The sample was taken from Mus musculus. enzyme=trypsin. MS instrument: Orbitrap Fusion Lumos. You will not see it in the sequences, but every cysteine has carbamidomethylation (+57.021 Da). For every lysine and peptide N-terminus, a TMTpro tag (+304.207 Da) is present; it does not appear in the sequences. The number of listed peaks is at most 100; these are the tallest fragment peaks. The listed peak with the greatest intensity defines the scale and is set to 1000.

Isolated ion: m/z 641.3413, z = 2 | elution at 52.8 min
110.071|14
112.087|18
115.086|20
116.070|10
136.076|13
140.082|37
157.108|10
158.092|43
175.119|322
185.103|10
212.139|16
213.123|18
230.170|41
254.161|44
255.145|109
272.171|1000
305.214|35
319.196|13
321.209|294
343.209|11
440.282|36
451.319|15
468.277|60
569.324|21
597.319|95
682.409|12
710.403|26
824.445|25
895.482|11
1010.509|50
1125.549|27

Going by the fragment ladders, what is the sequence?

For precursor m/z 641.3413 and charge 2+: neutral mass 1280.668 Da.

Reading from the N-terminal end, the b series starts at a proton (1.007):
b1 468.277: +467.270 = Y with the terminal +304.21
b2 597.319: +129.042 = E
b3 710.403: +113.084 = L/I
b4 824.445: +114.042 = N
b5 895.482: +71.037 = A
b6 1010.509: +115.027 = D
The whole peptide (MH+ - H2O) lies 253.16 above the last b ion, matching a gap (could be P + R, in either order)

Combined: YELNAD<253.16>. These steps give only the mass of each gap. L = Leu or Ile.

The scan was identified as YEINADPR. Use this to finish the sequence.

253.16 = PR (calculated 253.154)
Calculated mass 1280.669 Da; observed 1280.668 Da.

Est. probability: 0.99
Annotated peaks:
- y1, 175.119
- y2, 272.171
- b1, 468.277
- b2, 597.319
- b3, 710.403
- b4, 824.445
- b5, 895.482
- b6, 1010.509
- y1-H2O, 157.108
- y1-NH3, 158.092
- y2-H2O, 254.161
- y2-NH3, 255.145
- a1, 440.282
- a2, 569.324
- a3, 682.409
- immonium R-NH3, 112.087
- immonium Y, 136.076
- tag ion, 305.214